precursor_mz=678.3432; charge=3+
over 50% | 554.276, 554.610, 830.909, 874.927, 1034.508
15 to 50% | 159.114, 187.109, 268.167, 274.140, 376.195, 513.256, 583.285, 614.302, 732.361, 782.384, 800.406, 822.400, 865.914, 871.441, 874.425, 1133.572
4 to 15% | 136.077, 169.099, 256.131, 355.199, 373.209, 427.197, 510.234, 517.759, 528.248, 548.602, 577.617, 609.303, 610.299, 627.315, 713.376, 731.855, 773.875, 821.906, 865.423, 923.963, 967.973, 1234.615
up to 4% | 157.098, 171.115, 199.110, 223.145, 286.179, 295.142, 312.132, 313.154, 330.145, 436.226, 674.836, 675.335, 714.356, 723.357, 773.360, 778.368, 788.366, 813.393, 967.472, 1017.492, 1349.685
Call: VSVSPTNNTVYASVTHSNR [99%]
Elemental formula: C85H137N27O31
Monoisotopic mass: 2031.9974 Da
Precursor error: +5.1 ppm
Backbone bonds with an ion: 16 of 18
From protein: SLAM family member 6 (SLAMF6, Q96DU3)
Annotated peaks: 376.195 = y3 | 513.256 = y4 | 614.302 = y5 | 713.376 = y6 | 800.406 = y7 | 871.441 = y8 | 436.226 = y8^2 | 1034.508 = y9 | 517.759 = y9^2 | 1133.572 = y10 | 1234.615 = y11 | 674.836 = y12^2 | 731.855 = y13^2 | 782.384 = y14^2 | 830.909 = y15^2 | 874.425 = y16^2 | 583.285 = y16^3 | 923.963 = y17^2 | 967.472 = y18^2 | 187.109 = b2 | 286.179 = b3 | 373.209 = b4 | 1017.492 = y9-NH3 | 609.303 = y11-NH3^2 | 773.875 = y14-NH3^2 | 821.906 = y15-H2O^2 | 822.400 = y15-NH3^2 | 865.423 = y16-H2O^2 | 865.914 = y16-NH3^2 | 169.099 = b2-H2O | 268.167 = b3-H2O | 355.199 = b4-H2O | 159.114 = a2 | 171.115 = int(PT-CO) | 199.110 = int(PT) | 256.131 = int(SVS-H2O) | 274.140 = int(SVS) | 295.142 = int(PTN-H2O) | 312.132 = int(TNN-H2O) | 313.154 = int(PTN) | 330.145 = int(TNN) | 427.197 = int(PTNN) | 627.315 = int(PTNNTV) | 136.077 = immonium Y | 675.335 = y12^2+i | 732.361 = y13^2+i | 874.927 = y16^2+i | 967.973 = y18^2+i

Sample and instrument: This one is from Homo sapiens. The method of fragmentation was HCD.